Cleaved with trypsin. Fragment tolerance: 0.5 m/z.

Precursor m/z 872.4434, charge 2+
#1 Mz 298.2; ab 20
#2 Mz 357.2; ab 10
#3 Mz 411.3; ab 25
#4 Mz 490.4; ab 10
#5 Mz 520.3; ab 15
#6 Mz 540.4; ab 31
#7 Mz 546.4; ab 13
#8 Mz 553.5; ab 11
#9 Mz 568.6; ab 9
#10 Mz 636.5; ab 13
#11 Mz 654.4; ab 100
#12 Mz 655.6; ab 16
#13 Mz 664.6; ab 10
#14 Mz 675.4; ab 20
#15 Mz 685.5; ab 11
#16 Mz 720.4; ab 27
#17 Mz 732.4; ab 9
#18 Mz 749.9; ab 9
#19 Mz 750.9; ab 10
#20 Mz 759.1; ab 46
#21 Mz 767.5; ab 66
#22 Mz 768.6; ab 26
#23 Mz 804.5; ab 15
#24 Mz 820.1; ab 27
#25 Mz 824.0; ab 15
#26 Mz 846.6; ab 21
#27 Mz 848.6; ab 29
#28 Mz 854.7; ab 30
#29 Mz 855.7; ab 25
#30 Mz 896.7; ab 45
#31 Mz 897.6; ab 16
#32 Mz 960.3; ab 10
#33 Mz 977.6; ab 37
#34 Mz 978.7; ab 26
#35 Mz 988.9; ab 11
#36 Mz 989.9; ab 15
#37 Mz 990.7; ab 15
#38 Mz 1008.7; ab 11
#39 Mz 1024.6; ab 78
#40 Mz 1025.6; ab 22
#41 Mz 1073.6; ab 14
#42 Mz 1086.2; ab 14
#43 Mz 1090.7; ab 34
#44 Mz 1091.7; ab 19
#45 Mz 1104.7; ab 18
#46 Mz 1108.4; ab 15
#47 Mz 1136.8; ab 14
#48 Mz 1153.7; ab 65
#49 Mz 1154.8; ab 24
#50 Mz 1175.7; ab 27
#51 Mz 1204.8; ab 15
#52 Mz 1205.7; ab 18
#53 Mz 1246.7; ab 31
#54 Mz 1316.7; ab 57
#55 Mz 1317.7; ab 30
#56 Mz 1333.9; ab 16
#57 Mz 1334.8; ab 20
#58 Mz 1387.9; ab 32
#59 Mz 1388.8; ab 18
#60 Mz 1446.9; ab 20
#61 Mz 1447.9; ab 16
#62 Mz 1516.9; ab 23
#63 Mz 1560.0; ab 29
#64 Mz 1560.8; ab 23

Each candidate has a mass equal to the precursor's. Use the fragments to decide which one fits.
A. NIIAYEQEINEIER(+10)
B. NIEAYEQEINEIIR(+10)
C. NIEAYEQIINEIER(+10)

Candidate B.

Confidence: firm
Identified fragments: y2 at 298.2, b3 at 357.2, b4-NH3 or y3 at 411.3, y4 at 540.4, y5-H2O at 636.5, y5 at 654.4, y5 isotope at 655.6, b6 at 720.4, y12²⁺ at 759.1, y6 at 767.5, y6 isotope at 768.6, b7 at 848.6, y7 at 896.7, y7 isotope at 897.6, b8 at 977.6, b8 isotope at 978.7, y8 at 1024.6, y8 isotope at 1025.6, b9-NH3 at 1073.6, b9 at 1090.7, b9 isotope at 1091.7, y9-NH3 at 1136.8, y9 at 1153.7, y9 isotope at 1154.8, b10 at 1204.8, y10 at 1316.7, y10 isotope at 1317.7, b11 at 1333.9, y11 at 1387.9, y11 isotope at 1388.8, b12 at 1446.9, b12 isotope at 1447.9, y12 at 1516.9, b13 at 1560.0, b13 isotope at 1560.8